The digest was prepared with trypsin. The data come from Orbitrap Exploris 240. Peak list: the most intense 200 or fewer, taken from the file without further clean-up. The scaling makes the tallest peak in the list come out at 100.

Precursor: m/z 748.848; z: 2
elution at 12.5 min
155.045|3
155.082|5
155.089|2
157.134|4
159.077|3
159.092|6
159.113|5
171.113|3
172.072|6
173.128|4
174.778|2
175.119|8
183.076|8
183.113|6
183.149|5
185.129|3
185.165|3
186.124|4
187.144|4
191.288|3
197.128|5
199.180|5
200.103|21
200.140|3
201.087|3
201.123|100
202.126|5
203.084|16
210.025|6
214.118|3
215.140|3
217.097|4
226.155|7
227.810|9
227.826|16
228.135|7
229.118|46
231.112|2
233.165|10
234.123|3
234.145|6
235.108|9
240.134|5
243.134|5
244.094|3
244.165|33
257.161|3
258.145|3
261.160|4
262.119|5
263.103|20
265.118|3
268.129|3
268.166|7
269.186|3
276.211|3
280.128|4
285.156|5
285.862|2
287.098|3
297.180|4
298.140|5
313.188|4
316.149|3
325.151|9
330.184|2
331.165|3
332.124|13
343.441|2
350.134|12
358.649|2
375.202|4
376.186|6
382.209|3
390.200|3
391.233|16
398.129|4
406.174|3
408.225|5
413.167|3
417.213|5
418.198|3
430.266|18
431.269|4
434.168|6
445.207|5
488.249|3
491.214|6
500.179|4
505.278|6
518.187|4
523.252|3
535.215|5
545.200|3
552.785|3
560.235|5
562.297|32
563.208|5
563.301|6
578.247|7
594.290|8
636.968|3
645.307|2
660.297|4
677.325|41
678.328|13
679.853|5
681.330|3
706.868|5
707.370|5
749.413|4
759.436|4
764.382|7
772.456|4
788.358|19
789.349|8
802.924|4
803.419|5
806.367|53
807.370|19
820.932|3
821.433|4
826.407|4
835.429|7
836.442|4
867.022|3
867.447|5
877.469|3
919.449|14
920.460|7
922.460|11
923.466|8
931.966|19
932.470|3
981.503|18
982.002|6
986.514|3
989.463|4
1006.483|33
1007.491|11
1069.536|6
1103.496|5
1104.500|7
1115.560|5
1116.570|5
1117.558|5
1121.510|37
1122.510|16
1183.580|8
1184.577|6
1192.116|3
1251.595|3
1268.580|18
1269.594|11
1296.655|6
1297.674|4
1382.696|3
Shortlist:
1. DLFDSIEN[Deamidated]GNFPK 99%
Matched intensity: 55%
Order not fixed by the main ion series: D1-L2, P12-K13
Annotated peaks:
- 172.072: GN internal
- 201.123: a2
- 202.126: a2+i
- 215.140: IE-CO internal
- 226.155: y2-H2O
- 229.118: b2
- 233.165: LF-CO internal
- 234.123: NF-CO internal
- 235.108: FD-CO internal
- 243.134: IE internal
- 244.165: y2
- 261.160: LF internal
- 262.119: NF internal
- 263.103: FD internal
- 287.098: N[Deamidated]GN internal
- 298.140: DSI-H2O internal
- 316.149: DSI internal
- 332.124: FDS-H2O internal
- 350.134: FDS internal
- 376.186: b3
- 391.233: y3
- 434.168: N[Deamidated]GNF internal
- 488.249: y4-NH3
- 491.214: b4
- 505.278: y4
- 560.235: b5-H2O
- 562.297: y5
- 563.301: y5+i
- 578.247: b5
- 660.297: y6-NH3
- 677.325: y6
- 678.328: y6+i
- 788.358: y7-H2O
- 806.367: y7
- 807.370: y7+i
- 919.449: y8
- 920.460: y8+i
- 989.463: y9-NH3
- 1006.483: y9
- 1007.491: y9+i
- 1103.496: y10-H2O
- 1121.510: y10
- 1122.510: y10+i
- 1268.580: y11
- 1269.594: y11+i